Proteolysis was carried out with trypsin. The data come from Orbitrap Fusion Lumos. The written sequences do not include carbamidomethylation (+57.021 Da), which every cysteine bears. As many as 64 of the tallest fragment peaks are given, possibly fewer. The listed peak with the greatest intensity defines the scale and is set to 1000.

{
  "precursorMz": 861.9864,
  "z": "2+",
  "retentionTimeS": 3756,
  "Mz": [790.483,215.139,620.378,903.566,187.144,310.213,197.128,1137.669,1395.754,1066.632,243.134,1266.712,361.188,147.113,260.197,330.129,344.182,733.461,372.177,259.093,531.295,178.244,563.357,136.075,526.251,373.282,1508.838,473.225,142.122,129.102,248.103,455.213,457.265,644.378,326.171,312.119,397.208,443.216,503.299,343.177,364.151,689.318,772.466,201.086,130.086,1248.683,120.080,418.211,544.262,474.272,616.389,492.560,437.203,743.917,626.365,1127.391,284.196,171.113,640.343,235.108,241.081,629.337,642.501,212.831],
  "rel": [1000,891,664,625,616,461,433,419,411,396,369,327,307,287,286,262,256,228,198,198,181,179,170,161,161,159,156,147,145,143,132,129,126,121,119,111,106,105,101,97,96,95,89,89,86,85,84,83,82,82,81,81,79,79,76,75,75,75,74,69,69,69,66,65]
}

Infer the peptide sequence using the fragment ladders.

A neutral mass of 1721.958 Da follows from the precursor at m/z 861.9864 with charge 2+.

The y series goes from the C-terminus, and its starting value is water plus a proton (19.018):
y1 147.113: +128.095 = K
y2 260.197: +113.084 = L/I
y3 373.282: +113.085 = L/I
y4 563.357: +190.075 = W(+3.99)
y5 620.378: +57.021 = G
y6 733.461: +113.083 = L/I
y7 790.483: +57.022 = G
y8 903.566: +113.083 = L/I
y9 1066.632: +163.066 = Y
y10 1137.669: +71.037 = A
y11 1266.712: +129.043 = E
y12 1395.754: +129.042 = E
y13 1508.838: +113.084 = L/I
What remains between the final y ion and the whole peptide (MH+)? 214.13 = maybe L/I + T; order not shown

b series, read from the N-terminus, beginning at a proton (1.007):
b2 215.139: +214.132 = maybe L/I + T; order not shown
b4 457.265: +242.126 = maybe E + L/I, or K + N; order not shown

These steps get as far as (214.132 Da)LEEAYLGLGW(kyn)LLK, leaving the gaps open. I and L are not distinguished.

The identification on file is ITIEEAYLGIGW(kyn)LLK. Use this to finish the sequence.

214.132 = IT (calculated 214.132)
Calculated mass 1721.960 Da; observed 1721.958 Da.

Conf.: 90%
Interpreted peaks:
y1-H2O: 129.102
y1-NH3: 130.086
immonium Y: 136.075
y1: 147.113
LG internal: 171.113
a2: 187.144
b2-H2O: 197.128
EA internal: 201.086
b2: 215.139
AY internal: 235.108
EE-H2O internal: 241.081
IE internal: 243.134
GW(kyn) internal: 248.103
EE internal: 259.093
y2: 260.197
LGI internal: 284.196
b3-H2O: 310.213
EEA-H2O internal: 312.119
TIE-H2O internal: 326.171
EEA internal: 330.129
TIE internal: 344.182
IGW(kyn) internal: 361.188
EAY internal: 364.151
IEE internal: 372.177
y3: 373.282
GIGW(kyn) internal: 418.211
IEEA internal: 443.216
b4: 457.265
TIEE internal: 473.225
IGW(kyn)L internal: 474.272
y4: 563.357
y5: 620.378
y6: 733.461
y7: 790.483
y8: 903.566
y9: 1066.632
y10: 1137.669
y11: 1266.712
y12: 1395.754
y13: 1508.838